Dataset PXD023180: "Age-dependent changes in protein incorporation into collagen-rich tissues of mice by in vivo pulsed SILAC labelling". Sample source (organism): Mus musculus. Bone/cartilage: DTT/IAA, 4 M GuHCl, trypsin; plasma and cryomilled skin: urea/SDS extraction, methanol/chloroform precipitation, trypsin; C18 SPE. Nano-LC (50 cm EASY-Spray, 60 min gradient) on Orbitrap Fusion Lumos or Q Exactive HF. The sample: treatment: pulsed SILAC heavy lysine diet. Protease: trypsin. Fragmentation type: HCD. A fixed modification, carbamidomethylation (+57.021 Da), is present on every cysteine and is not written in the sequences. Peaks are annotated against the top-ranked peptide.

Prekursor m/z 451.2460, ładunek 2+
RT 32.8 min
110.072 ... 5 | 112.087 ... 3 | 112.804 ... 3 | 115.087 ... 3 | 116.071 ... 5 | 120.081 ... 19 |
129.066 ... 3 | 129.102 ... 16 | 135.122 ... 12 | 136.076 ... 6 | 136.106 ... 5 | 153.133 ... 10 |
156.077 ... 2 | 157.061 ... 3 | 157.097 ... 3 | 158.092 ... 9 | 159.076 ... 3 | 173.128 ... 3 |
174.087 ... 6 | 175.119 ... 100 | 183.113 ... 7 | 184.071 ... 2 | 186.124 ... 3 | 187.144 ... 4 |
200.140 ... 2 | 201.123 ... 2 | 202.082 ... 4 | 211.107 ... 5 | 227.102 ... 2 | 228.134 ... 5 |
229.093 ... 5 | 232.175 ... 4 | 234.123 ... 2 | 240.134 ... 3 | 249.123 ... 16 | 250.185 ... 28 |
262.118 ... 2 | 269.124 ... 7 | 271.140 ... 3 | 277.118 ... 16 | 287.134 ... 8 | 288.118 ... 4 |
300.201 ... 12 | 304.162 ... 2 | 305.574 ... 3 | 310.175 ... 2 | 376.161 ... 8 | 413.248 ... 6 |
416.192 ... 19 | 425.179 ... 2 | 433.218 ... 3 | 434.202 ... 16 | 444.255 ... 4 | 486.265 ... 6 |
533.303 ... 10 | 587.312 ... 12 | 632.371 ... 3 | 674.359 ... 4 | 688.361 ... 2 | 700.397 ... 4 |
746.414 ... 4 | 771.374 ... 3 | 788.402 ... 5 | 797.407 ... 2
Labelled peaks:
y1 +K(+6.02) 153.133
y3 +IM(+15.99) 413.248
y5 +SS 587.312
y6 +L 700.397
b2 +NS 202.082
y1-H2O 135.122
y1-NH3 136.106
b2-H2O 184.071
a2 174.087
ID: NSLSSIM(+15.99)K(+6.02)
Conf.: 0.40